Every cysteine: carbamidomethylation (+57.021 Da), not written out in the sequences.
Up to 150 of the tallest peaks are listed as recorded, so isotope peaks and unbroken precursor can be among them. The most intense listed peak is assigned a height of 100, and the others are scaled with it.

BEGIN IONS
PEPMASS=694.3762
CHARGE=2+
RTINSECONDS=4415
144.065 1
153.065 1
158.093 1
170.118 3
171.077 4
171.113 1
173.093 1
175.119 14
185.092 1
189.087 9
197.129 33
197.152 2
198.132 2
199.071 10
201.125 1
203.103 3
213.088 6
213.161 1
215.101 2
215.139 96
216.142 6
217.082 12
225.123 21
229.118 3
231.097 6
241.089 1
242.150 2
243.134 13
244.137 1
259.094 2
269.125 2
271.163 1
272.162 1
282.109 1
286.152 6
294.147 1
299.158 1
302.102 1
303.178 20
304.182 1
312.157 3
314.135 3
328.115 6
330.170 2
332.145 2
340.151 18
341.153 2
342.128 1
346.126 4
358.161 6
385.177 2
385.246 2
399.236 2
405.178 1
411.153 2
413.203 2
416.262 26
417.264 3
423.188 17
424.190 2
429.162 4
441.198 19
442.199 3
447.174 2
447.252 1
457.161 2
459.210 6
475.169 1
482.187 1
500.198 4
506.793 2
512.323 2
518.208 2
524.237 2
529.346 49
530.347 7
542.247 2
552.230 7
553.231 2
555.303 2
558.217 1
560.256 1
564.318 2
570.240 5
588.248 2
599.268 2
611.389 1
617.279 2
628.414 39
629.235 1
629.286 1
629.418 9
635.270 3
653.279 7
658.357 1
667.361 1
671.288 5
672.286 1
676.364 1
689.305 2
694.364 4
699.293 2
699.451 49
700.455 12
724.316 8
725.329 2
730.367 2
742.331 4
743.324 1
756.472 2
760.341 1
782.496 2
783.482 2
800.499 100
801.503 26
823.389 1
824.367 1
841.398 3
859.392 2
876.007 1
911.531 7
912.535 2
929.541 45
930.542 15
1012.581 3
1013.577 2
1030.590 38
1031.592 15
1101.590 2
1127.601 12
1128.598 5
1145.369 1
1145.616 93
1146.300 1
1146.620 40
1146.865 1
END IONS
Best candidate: EIDTETAVLIQR, very high, 99%
Mods: none
Monoisotopic mass: 1386.7355 Da
Precursor mass error: +1.7 ppm
Protein: Vitellogenin (RvY_01073-1, A0A1D1UL42)
Protein positions: 438-449
Precursor neutral mass: 1386.738 Da
Order not shown by the fragments: E1-I2
Peak identities:
175.119  y1 +R
303.178  y2 +Q
416.262  y3 +I
529.346  y4 +L
628.414  y5 +V
699.451  y6 +A
800.499  y7 +T
929.541  y8 +E
1030.590  y9 +T
1145.616  y10 +D
243.134  b2 +EI
358.161  b3 +D
459.210  b4 +T
588.248  b5 +E
689.305  b6 +T
760.341  b7 +A
158.093  y1-NH3
286.152  y2-NH3
399.236  y3-NH3
512.323  y4-NH3
611.389  y5-NH3
782.496  y7-H2O
911.531  y8-H2O
1012.581  y9-H2O
506.793  y9-H2O 2+
1127.601  y10-H2O
225.123  b2-H2O
340.151  b3-H2O
441.198  b4-H2O
570.240  b5-H2O
671.288  b6-H2O
742.331  b7-H2O
841.398  b8-H2O
215.139  a2
330.170  a3
560.256  a5
171.113  internal AV
173.093  internal TA
189.087  internal DT-CO
199.071  internal DT-H2O
201.125  internal ID-CO
203.103  internal TE-CO
213.088  internal TE-H2O
213.161  internal VL
217.082  internal DT
229.118  internal ID
231.097  internal TE
242.150  internal IQ
272.162  internal TAV
314.135  internal TET-H2O
328.115  internal DTE-H2O
332.145  internal TET
346.126  internal DTE
385.246  internal TAVL
447.174  internal DTET
216.142  a2 isotope
244.137  b2 isotope
304.182  y2 isotope
341.153  b3-H2O isotope
417.264  y3 isotope
442.199  b4-H2O isotope
530.347  y4 isotope
629.418  y5 isotope
672.286  b6-H2O isotope
700.455  y6 isotope
801.503  y7 isotope
912.535  y8-H2O isotope
930.542  y8 isotope
1013.577  y9-H2O isotope
1031.592  y9 isotope
1128.598  y10-H2O isotope
1146.620  y10 isotope

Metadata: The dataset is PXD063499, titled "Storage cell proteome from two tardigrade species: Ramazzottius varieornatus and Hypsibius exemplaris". Species in the dataset: Ramazzottius varieornatus and Hypsibius exemplaris. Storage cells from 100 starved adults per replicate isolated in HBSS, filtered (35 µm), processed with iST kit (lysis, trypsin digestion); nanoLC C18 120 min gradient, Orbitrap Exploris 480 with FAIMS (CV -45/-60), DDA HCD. The sample: material: storage cells; treatment: starved 48 h. Digestion enzyme: trypsin. Mass spectrometer: Orbitrap Exploris 480. Fragmentation method: HCD.